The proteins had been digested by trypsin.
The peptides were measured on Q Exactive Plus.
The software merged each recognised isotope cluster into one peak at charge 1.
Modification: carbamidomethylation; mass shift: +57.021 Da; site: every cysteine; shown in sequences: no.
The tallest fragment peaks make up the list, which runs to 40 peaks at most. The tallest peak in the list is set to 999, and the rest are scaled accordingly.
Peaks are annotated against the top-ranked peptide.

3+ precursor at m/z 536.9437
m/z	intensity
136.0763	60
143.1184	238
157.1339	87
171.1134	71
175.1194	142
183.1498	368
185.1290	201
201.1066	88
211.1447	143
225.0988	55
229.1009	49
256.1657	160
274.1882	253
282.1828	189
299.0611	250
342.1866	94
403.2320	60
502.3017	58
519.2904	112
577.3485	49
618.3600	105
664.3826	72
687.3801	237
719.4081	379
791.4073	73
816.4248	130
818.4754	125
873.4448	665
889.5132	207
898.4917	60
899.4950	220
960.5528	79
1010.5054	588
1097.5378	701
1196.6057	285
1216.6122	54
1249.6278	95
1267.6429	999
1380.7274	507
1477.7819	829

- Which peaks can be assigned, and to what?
  175.1194 y1; 274.1882 y2; 403.2320 y3; 502.3017 y4; 687.3801 y6; 816.4248 y7; 873.4448 y8; 1010.5054 y9; 1097.5378 y10; 1196.6057 y11; 1267.6429 y12; 1380.7274 y13; 1477.7819 y14; 229.1009 b2; 342.1866 b3; 1249.6278 y12-H2O; 201.1066 a2; 143.1184 internal-AV-CO; 157.1339 internal-IA-CO; 171.1134 internal-AV; 183.1498 internal-PI-CO; 185.1290 internal-IA; 211.1447 internal-PI; 225.0988 internal-SH; 282.1828 internal-PIA

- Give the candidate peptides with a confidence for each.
  MPIAVSHGEGQVEVR (confidence 99%)